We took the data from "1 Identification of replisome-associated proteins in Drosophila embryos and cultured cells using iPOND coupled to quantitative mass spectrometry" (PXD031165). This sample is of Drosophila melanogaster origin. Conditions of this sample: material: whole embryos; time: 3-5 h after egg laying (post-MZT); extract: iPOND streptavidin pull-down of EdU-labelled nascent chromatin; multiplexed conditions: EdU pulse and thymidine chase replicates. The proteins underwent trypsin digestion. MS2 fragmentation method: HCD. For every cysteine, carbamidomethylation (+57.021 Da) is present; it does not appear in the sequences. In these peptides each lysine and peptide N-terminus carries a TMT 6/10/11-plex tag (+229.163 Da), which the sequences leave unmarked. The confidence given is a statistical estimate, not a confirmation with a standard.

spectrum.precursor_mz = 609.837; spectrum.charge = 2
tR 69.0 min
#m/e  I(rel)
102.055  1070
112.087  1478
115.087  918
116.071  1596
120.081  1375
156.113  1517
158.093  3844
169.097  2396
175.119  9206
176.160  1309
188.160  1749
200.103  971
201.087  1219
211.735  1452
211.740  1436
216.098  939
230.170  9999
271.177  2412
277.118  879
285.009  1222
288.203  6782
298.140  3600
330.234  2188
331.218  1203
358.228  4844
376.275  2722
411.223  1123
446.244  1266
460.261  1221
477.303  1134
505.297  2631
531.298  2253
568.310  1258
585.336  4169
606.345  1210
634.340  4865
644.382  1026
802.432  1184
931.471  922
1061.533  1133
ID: QFEPAELR (confidence 0.99)
Source protein: Supporter of activation of yellow protein (e(y)3, Q9VWF2) | Location: 1546-1553 | Species: Drosophila melanogaster | Observed mass: 1217.659 Da | Order not fixed by the main ion series: P4-A5
Peak annotations: 102.055 immonium E | 112.087 immonium R-NH3 | 120.081 immonium F | 158.093 y1-NH3 | 169.097 internal PA | 175.119 y1 | 201.087 internal AE | 230.170 cleaved tag | 271.177 y2-NH3 | 277.118 internal FE | 288.203 y2 | 298.140 internal EPA | 330.234 a1 | 358.228 b1 | 411.223 internal PAEL | 477.303 a2 | 505.297 b2 | 568.310 y5-NH3 | 585.336 y5 | 606.345 a3 | 634.340 b3 | 802.432 b5 | 931.471 b6